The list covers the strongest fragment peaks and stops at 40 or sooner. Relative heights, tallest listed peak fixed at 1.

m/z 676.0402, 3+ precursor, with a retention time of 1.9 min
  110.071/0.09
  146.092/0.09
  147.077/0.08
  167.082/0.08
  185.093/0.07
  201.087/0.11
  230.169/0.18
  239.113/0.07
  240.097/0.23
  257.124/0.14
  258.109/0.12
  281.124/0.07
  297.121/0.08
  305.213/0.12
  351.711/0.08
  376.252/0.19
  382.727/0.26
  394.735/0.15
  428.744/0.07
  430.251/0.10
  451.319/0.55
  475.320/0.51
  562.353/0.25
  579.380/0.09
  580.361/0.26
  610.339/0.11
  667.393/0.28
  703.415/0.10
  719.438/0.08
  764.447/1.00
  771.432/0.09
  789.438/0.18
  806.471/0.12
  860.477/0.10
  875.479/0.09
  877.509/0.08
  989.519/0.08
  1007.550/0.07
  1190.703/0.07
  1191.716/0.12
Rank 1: (+304.21)-AVSR(+0.98)SAEQQPSEK(+304.21), probability 0.90
Modifications: a TMTpro tag on the N-terminus, citrullination on R4 and a TMTpro tag on K13; Formula: C73[13C]14H146N20[15N]4O30; Matched intensity: 79%; Bond coverage: 10 of 12; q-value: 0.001; Taxon: Homo sapiens; Stretches of unproven order: E7-Q9
What each peak is:
  110.071/0.09 unknown
  146.092/0.09 unknown
  147.077/0.08 unknown
  167.082/0.08 int. PS-H2O
  185.093/0.07 int. PS
  201.087/0.11 int. AE
  230.169/0.18 unknown
  239.113/0.07 unknown
  240.097/0.23 int. EQ-H2O
  257.124/0.14 int. QQ
  258.109/0.12 int. EQ
  281.124/0.07 unknown
  297.121/0.08 unknown
  305.213/0.12 cleaved tag
  351.711/0.08 b4-NH3++
  376.252/0.19 b1+
  382.727/0.26 y4++
  394.735/0.15 b5-H2O++
  428.744/0.07 unknown
  430.251/0.10 b6-H2O++
  451.319/0.55 y1+
  475.320/0.51 b2+
  562.353/0.25 b3+
  579.380/0.09 unknown
  580.361/0.26 y2+
  610.339/0.11 unknown
  667.393/0.28 y3+
  703.415/0.10 unknown
  719.438/0.08 b4+
  764.447/1.00 y4+
  771.432/0.09 unknown
  789.438/0.18 b5-NH3+
  806.471/0.12 b5+
  860.477/0.10 b6-NH3+
  875.479/0.09 y5-NH3+
  877.509/0.08 b6+
  989.519/0.08 b7-NH3+
  1007.550/0.07 unknown
  1190.703/0.07 unknown
  1191.716/0.12 unknown

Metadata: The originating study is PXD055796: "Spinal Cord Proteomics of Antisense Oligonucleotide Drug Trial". The sample comes from Homo sapiens. Post-mortem spinal cord tissue from C9orf72 ALS patients treated with the antisense oligonucleotide BIIB078, untreated C9orf72 ALS cases and controls was profiled by global proteomics to assess target engagement and proteome changes. Samples were TMT-multiplexed in two batches, each fractionated offline by high-pH reversed-phase chromatography. Recorded for this sample: run type: fraction series; material: spinal cord tissue; extract: high-pH reversed-phase peptide fraction; fraction: 60. Digestion: trypsin. Note that the data were acquired on Orbitrap Astral with HCD fragmentation.